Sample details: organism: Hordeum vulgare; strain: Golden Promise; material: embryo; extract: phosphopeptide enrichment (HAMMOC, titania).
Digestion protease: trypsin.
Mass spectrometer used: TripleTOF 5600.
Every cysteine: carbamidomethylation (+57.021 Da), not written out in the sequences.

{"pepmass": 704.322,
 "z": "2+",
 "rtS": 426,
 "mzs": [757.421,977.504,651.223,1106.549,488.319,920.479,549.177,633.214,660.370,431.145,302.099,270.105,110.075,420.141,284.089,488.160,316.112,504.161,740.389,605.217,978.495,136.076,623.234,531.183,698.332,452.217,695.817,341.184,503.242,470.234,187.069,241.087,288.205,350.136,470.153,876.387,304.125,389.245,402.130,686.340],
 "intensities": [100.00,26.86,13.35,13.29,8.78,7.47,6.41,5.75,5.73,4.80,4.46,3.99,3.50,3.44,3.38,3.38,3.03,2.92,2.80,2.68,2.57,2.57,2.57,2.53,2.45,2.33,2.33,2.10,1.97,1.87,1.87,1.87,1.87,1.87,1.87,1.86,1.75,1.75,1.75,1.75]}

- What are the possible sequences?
  DGEEGYPGDVTIR
Chance of being right: 99%
Could also be: none close

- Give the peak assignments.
  288.205	y2
389.245	y3
488.319	y4
660.370	y6
757.421	y7
920.479	y8
977.504	y9
1106.549	y10
302.099	b3
431.145	b4
488.160	b5
651.223	b6
740.389	y7-NH3
284.089	b3-H2O
470.153	b5-H2O
633.214	b6-H2O
623.234	a6
695.817	prec-NH3 2+
316.112	int GEE
350.136	int EGY
136.076	imm(Y)

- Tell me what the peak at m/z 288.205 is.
  The signal at m/z 288.205 is annotated y2: the last 2 residues (IR), charge 1+.